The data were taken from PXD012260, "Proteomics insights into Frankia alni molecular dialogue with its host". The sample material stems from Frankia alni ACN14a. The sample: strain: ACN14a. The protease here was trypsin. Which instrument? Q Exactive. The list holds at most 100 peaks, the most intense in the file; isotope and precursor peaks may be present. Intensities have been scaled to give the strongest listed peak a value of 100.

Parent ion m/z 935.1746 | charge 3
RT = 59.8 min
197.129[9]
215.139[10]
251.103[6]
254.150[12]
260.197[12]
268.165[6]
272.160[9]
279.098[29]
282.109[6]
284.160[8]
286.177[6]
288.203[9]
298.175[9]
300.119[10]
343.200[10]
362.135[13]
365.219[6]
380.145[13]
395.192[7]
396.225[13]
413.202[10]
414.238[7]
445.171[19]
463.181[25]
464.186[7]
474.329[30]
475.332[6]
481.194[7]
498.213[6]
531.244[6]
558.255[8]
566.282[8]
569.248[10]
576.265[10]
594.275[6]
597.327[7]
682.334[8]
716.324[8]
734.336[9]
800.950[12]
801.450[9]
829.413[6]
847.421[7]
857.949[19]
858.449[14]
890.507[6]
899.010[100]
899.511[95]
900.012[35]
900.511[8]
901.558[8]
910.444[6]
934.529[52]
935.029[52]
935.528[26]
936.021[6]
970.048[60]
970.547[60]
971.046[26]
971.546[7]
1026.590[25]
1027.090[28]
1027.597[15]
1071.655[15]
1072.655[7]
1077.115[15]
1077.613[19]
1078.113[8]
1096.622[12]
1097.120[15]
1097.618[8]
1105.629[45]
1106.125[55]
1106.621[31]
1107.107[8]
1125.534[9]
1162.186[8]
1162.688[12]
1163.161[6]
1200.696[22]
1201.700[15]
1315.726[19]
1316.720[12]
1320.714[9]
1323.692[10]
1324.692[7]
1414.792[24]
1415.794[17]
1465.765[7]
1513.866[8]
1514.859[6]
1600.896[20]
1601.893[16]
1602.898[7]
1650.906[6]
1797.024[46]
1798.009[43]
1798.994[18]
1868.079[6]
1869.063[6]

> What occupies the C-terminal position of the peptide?
K, that is, lysine.

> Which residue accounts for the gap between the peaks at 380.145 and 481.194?
Observed difference: 101.049. Matching residue: threonine (T). Residue mass: 101.048.

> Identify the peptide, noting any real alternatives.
{"YDTTLGTLAAPVSVVDEGIRVGDTLIK": 0.99}

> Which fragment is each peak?
197.129,int. PV
215.139,int. TL
251.103,a2+
254.150,int. TLG-H2O
260.197,y2+
268.165,int. APV
272.160,int. TLG
279.098,b2+
284.160,int. PVS
286.177,y5-H2O++
343.200,int. GTLA
362.135,b3-H2O+
380.145,b3+
463.181,b4-H2O+
464.186,b4-H2O+ M+1
474.329,y4+
475.332,y4+ M+1
481.194,b4+
566.282,a5+
576.265,b5-H2O+
594.275,b5+
597.327,int. PVSVVD
734.336,b7-H2O+
800.950,y15++
801.450,y15++ M+1
847.421,b8-H2O+
890.507,y17-NH3++
899.010,y17++
899.511,y17++ M+1
900.012,y17++ M+2
900.511,y17++ M+3
901.558,y8+
970.048,y19++
970.547,y19++ M+1
971.046,y19++ M+2
971.546,y19++ M+3
1026.590,y20++
1027.090,y20++ M+1
1027.597,y20++ M+2
1071.655,y10+
1072.655,y10+ M+1
1077.115,y21++
1077.613,y21++ M+1
1078.113,y21++ M+2
1096.622,y22-H2O++
1097.120,y22-H2O++ M+1
1097.618,y22-H2O++ M+2
1105.629,y22++
1106.125,y22++ M+1
1106.621,y22++ M+2
1200.696,y11+
1201.700,y11+ M+1
1315.726,y12+
1316.720,y12+ M+1
1320.714,y26++
1414.792,y13+
1415.794,y13+ M+1
1513.866,y14+
1514.859,y14+ M+1
1600.896,y15+
1601.893,y15+ M+1
1602.898,y15+ M+2
1797.024,y17+